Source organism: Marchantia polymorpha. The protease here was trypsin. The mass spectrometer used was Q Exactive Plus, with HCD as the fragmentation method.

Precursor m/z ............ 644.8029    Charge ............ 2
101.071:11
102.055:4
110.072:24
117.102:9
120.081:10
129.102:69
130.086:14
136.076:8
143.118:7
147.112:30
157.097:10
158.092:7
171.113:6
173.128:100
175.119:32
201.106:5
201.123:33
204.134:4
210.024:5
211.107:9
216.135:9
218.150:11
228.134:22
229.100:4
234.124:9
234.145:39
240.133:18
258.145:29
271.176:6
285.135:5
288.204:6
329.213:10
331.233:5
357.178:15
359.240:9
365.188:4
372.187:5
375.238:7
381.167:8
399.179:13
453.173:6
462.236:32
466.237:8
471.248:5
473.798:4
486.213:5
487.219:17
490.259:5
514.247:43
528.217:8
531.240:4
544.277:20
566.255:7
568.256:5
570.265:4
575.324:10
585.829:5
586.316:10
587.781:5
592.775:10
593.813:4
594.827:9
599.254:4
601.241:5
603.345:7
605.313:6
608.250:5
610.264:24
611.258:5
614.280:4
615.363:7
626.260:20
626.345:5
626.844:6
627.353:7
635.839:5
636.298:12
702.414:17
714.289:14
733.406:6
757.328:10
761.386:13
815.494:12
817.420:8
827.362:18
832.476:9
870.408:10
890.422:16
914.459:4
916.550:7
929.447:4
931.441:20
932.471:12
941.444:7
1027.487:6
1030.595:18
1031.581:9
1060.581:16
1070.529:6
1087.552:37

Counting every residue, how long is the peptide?
11 amino acid residues.

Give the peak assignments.
147.11 [y1], 234.15 [y2], 365.19 [y3], 462.24 [y4], 575.32 [y5], 761.39 [y7], 890.42 [y8], 1027.49 [y9], 514.25 [y9++], 587.78 [y10++], 399.18 [b3], 528.22 [b4], 599.25 [b5], 714.29 [b6], 827.36 [b7], 129.10 [y1-H2O], 130.09 [y1-NH3], 216.14 [y2-H2O], 372.19 [y7-H2O++], 381.17 [b3-H2O], 234.12 [a2], 636.30 [p-NH3++], 453.17 [internal HEAD], 102.06 [immonium E], 110.07 [immonium H], 120.08 [immonium F]

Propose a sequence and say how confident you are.
#1 NFHEADIPMSK: 0.99

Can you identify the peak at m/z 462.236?
That peak, m/z 462.236, is y4: the last 4 residues (PMSK), charge 1+.

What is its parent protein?
ethanolamine kinase (AXG93_4368s2090, A0A176VY64), residues 142 to 152 (shared; other genes: 1).

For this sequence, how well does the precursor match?
The mass error is -0.4 ppm, as the calculated m/z is 644.8032.

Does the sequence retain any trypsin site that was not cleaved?
Missed cleavages: none.